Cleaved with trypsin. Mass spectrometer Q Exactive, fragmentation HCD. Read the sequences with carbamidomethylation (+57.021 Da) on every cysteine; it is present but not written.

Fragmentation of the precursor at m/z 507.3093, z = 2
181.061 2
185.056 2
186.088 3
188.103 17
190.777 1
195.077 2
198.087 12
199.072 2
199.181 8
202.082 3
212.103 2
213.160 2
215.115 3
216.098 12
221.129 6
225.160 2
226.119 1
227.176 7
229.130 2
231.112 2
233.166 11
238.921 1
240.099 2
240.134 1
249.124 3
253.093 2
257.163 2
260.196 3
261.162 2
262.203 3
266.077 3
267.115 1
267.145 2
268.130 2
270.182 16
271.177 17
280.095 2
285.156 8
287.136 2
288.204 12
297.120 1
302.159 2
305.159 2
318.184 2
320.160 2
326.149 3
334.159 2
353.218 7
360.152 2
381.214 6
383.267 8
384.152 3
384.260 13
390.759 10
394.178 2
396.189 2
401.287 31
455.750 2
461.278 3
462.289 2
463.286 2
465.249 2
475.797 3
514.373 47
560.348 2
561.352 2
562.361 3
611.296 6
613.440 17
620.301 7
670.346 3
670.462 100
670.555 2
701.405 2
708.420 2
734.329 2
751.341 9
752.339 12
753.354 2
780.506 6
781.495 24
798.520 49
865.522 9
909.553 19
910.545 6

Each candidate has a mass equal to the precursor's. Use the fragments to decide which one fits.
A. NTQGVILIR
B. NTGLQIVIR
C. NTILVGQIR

Candidate A.

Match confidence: almost certain
Assigned peaks:
y_6 670.462
y_7 798.520
y_4 514.373
y_3 401.287
y_7-NH3 781.495
a_2 188.103
y_5 613.440
y_2-NH3 271.177
GVI internal 270.182
y_3-NH3 384.260
b_2 216.098
y_2 288.204
b_2-H2O 198.087
QGV internal 285.156
GVIL internal 383.267
IL-CO internal 199.181
IL internal 227.176
QG internal 186.088
b_4-NH3 384.152
b_3-H2O 326.149
b_2-NH3 199.072
VI internal 213.160
TQG internal 287.136